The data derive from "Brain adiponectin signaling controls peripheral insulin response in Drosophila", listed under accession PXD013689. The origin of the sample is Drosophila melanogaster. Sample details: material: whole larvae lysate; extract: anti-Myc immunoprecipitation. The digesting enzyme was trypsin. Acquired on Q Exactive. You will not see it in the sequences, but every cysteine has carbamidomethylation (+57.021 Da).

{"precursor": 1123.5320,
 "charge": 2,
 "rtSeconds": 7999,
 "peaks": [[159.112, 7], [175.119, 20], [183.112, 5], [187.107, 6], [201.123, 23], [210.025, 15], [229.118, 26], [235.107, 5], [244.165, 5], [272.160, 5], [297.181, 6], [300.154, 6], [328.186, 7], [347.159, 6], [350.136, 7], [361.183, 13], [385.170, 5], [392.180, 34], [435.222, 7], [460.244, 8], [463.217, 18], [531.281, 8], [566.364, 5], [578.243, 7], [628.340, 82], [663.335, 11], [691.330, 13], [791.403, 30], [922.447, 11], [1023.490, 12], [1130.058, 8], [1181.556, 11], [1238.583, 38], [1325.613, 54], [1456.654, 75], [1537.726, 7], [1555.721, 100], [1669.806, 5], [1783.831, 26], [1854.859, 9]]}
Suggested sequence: DLYAN[Deamidated]IVMSGGTTMYPGIADR
Reliability: 99%
Mods: deamidation on N5
Chemical formula: C97H152N24O33S2
Calculated mass: 2245.0395 Da
Intensity explained: 86%
Stretches of unproven order: D1-L2, G11-T12, P16-I18, A19-D20
Annotation: 1555.721 -> y15 | 628.340 -> y6 | 1456.654 -> y14 | 1325.613 -> y13 | 1238.583 -> y12 | 392.180 -> b3 | 791.403 -> y7 | 1783.831 -> y17 | 229.118 -> b2 | 201.123 -> a2 | 175.119 -> y1 | 463.217 -> b4 | 361.183 -> y3 | 691.330 -> b6 | 1023.490 -> y9 | 663.335 -> a6 | 1181.556 -> y11 | 922.447 -> y8 | 1854.859 -> y18 | 350.136 -> int. YAN[Deamidated] | 435.222 -> a4 | 328.186 -> int. N[Deamidated]IV | 578.243 -> b5 | 300.154 -> int. AN[Deamidated]I | 235.107 -> int. YA